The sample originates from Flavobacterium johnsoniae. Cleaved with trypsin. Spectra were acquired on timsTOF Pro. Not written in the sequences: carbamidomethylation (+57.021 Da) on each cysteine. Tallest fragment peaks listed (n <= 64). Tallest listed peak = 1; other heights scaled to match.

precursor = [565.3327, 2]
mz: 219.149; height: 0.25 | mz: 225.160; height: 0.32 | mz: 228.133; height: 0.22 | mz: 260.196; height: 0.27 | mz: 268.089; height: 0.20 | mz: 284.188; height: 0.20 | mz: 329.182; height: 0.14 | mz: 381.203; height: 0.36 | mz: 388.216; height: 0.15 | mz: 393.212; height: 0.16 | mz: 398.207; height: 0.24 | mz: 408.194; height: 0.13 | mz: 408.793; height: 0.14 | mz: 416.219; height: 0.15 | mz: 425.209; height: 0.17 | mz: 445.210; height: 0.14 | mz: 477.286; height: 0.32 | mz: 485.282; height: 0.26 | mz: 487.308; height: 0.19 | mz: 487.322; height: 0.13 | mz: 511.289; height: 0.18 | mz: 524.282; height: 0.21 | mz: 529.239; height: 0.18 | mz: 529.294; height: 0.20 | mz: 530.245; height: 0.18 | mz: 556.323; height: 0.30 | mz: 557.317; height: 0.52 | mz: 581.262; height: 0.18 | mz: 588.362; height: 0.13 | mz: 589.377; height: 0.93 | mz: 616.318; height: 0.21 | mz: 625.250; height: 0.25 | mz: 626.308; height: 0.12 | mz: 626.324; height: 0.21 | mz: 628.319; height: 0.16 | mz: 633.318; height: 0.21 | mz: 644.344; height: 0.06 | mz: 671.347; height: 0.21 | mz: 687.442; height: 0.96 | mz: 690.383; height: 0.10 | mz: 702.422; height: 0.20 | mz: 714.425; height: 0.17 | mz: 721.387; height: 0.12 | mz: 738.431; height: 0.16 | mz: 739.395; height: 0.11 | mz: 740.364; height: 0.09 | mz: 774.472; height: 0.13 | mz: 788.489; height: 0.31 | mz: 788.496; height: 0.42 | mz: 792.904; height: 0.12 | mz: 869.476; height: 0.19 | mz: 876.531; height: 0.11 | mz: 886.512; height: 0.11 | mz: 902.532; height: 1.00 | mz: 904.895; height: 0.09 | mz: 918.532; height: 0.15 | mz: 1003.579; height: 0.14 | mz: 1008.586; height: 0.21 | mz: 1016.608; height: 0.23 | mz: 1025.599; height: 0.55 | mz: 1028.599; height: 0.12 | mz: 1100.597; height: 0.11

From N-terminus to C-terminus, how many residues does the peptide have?
Number of residues: 10.

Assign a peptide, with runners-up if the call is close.
NLNTVTNLLK
Confidence in the match: 0.99
Also possible: none

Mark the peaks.
228.13 [b_2], 260.20 [y_2], 329.18 [int(LNT)], 425.21 [b_4-H2O], 487.32 [y_4], 524.28 [b_5-H2O], 556.32 [p-H2O++], 588.36 [y_5], 626.31 [b_6-NH3], 687.44 [y_6], 740.36 [b_7-NH3], 788.49 [y_7], 902.53 [y_8]

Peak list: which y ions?
y2, y4, y5, y6, y7 and y8.

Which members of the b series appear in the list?
b2.